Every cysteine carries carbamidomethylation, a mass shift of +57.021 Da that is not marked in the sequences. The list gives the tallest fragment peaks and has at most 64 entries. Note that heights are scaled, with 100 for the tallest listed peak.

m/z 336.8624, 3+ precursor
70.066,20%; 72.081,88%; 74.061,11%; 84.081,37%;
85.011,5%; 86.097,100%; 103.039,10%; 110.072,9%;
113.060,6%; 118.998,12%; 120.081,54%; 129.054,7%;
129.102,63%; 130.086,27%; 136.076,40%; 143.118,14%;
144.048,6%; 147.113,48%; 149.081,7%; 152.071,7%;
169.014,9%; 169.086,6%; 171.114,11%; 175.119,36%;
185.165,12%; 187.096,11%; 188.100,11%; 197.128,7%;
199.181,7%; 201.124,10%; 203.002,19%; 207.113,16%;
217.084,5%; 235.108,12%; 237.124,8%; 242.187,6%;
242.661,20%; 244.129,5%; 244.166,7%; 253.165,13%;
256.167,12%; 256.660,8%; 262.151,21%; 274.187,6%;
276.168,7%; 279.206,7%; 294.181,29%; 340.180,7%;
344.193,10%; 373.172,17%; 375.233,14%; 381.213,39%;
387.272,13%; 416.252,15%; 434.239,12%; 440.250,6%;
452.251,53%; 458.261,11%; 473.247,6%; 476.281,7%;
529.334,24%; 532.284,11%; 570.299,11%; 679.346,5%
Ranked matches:
  LKDTVASFK | confident, 99%
PTMs: none
Monoisotopic mass: 1007.5651 Da
Precursor error: +0.2 ppm
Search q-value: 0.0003
Source protein: ATP synthase subunit beta, mitochondrial (ATP2, P00830)
Protein positions: 467-475
Observed mass: 1007.565 Da
Fragment ions: 86.097 imm. L/I | 72.081 imm. V | 129.102 y1-H2O | 120.081 imm. F | 452.251 y4 | 147.113 y1 | 381.213 y3 | 84.081 imm. K-NH3 | 294.181 y2 | 130.086 y1-NH3 | 207.113 int(SF-CO) | 143.118 int(VA-CO) | 235.108 int(SF) | 434.239 y4-H2O | 171.114 int(VA) | 74.061 y1++ | 458.261 b4 | 201.124 int(TV) | 242.187 b2 | 440.250 b4-H2O | 217.084 int(DT) | 244.129 int(KD)

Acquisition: Organisms in this study: Chlamydomonas reinhardtii and Saccharomyces cerevisiae. Peptides were produced with trypsin as the protease. MS/MS acquired on Q Exactive HF. Charge deconvolution was applied to those fragments whose charge was readable.